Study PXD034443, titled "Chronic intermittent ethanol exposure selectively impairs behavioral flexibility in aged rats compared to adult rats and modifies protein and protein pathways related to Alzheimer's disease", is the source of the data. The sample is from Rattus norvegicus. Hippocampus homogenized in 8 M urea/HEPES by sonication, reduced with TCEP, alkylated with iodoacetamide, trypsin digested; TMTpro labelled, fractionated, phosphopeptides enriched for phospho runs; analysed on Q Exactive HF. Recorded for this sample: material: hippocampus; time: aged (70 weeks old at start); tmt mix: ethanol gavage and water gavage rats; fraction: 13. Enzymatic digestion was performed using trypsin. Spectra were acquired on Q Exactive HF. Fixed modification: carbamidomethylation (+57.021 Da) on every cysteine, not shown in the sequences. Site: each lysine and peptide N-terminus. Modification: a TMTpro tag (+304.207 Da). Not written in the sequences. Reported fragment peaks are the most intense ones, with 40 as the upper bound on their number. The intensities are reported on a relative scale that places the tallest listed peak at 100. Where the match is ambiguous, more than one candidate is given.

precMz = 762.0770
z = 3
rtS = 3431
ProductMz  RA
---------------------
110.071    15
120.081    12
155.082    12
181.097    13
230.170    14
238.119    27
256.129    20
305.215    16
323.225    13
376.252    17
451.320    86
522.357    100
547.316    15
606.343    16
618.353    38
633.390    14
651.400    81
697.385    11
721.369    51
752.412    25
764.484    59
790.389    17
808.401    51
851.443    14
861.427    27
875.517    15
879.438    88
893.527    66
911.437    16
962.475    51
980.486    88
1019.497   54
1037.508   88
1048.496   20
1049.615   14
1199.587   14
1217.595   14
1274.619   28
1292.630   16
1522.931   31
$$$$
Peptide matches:
  ATEN[Deamidated]SATGPTGVELEAK (confident, 99%)
Elemental formula: C85[13C]14H164N20[15N]4O36
Precursor mass error: +0.0 ppm
Matched intensity: 83%
Bonds covered: 14 of 16
Neutral mass: 2283.209 Da
Stretches of unproven order: T2-E3, P9-T10
What each peak is: 155.082: GP internal, 238.119: TGP-H2O internal, 256.129: TGP internal, 305.215: intact tag, 376.252: b1, 451.320: y1, 522.357: y2, 606.343: b3, 633.390: y3-H2O, 651.400: y3, 721.369: b4, 764.484: y4, 790.389: b5-H2O, 808.401: b5, 851.443: a6, 861.427: b6-H2O, 875.517: y5-H2O, 879.438: b6, 893.527: y5, 962.475: b7-H2O, 980.486: b7, 1019.497: b8-H2O, 1037.508: b8, 1049.615: y7, 1217.595: b10-H2O, 1274.619: b11-H2O, 1292.630: b11